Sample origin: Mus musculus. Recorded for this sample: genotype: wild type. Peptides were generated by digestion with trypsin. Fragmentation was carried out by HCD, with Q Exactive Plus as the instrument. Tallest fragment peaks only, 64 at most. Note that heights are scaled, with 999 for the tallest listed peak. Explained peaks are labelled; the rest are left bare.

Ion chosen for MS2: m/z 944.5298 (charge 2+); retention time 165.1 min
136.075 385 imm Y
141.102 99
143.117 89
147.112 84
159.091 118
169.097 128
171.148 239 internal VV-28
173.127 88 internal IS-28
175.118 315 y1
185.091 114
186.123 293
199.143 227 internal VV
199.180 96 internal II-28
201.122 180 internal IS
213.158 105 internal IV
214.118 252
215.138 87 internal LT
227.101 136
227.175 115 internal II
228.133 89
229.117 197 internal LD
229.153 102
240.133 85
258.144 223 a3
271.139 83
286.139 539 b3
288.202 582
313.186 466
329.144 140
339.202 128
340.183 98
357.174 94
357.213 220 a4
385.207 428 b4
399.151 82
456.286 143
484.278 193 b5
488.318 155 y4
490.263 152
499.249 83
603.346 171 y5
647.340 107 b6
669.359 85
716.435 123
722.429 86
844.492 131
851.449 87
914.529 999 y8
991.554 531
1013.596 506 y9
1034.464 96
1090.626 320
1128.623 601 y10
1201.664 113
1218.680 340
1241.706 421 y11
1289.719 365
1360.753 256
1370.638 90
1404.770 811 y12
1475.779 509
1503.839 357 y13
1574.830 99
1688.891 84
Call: N[+0.9840]GIVVYLDVPLTDIISR
Assignment confidence: 95%
Molecular formula: C86H142N20O27 | Theoretical neutral mass: 1887.0353 Da | Error: +5.1 ppm | Share of listed intensity explained: 53% | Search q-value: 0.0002 | Protein's organism: Mus musculus | Order not shown by the fragments: N1-I3, P10-T12, I14-S16